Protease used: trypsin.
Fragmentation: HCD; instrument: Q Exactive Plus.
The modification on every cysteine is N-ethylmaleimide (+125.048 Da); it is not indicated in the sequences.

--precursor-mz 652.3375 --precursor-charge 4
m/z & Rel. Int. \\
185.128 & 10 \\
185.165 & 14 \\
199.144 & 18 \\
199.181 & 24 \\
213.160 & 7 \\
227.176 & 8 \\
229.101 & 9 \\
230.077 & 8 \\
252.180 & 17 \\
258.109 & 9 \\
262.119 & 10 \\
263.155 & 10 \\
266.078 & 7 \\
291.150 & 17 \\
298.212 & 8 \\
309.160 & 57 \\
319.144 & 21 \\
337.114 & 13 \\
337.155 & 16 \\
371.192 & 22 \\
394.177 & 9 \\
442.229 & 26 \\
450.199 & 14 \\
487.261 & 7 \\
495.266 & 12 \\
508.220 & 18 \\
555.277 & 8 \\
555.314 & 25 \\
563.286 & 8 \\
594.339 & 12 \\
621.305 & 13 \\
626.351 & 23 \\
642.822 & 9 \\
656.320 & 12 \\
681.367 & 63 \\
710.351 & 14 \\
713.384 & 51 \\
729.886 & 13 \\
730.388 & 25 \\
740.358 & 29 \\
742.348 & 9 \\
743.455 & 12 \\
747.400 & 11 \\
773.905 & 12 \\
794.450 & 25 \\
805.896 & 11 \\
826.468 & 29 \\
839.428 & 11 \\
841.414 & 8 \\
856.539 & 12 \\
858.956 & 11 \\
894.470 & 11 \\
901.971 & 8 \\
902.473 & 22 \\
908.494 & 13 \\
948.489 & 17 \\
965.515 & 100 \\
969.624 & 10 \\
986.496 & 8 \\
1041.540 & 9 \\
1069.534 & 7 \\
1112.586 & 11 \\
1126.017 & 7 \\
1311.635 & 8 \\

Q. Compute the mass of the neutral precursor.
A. Neutral mass = 4 × (m/z − 1.00728) = 2605.321 Da.

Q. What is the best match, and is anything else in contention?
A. VVVVEDHYQQGGLGEAVLSALAGER[Label:13C(6)15N(4)]
Estimated confidence: fairly high

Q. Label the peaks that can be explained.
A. 713.384 (y7), 826.468 (y8), 442.229 (y4), 555.314 (y5), 626.351 (y6), 371.192 (y3), 199.144 (b2), 656.320 (b12 2+), 805.896 (b15 2+), 185.128 (y1), 1041.540 (a9), 258.109 (int. GEA), 841.414 (b16 2+), 1311.635 (b12), 298.212 (b3), 1069.534 (b9)

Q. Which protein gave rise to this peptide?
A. transketolase (Tkt, Q9VHN7), residues 560 to 584.

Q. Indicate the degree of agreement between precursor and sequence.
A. Theoretical m/z = 652.3417, thus error = -6.4 ppm.